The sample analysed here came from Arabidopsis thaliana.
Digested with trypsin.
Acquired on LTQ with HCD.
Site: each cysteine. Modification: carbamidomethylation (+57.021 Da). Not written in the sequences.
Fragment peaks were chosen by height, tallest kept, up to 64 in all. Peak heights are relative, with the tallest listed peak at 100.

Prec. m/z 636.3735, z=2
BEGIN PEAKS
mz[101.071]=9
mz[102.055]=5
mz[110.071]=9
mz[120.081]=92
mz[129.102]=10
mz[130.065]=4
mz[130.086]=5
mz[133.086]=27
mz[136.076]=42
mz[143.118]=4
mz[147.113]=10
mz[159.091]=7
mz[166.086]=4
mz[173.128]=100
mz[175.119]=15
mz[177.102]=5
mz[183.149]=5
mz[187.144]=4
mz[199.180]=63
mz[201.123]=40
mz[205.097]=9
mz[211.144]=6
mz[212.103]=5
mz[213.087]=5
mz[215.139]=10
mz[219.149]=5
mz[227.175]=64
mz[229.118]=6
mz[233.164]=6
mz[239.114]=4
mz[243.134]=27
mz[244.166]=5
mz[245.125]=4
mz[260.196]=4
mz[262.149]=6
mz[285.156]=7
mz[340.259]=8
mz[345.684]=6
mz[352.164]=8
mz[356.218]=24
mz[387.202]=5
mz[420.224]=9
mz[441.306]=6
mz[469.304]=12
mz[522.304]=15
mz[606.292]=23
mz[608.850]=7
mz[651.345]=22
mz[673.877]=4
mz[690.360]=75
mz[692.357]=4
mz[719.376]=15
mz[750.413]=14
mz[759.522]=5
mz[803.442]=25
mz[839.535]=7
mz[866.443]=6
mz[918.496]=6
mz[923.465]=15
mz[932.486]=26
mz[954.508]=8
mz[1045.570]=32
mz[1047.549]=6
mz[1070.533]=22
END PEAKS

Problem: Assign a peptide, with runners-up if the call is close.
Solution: ILLELPTSMVR
Posterior probability: 0.99

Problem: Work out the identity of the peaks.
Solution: immonium E at 102.06, y1 at 175.12, a2 at 199.18, b2 at 227.18, b3 at 340.26, y6++ at 345.68, int LLE at 356.22, a4 at 441.31, b4 at 469.30, y6 at 690.36, y7 at 803.44, y8 at 932.49, y9 at 1045.57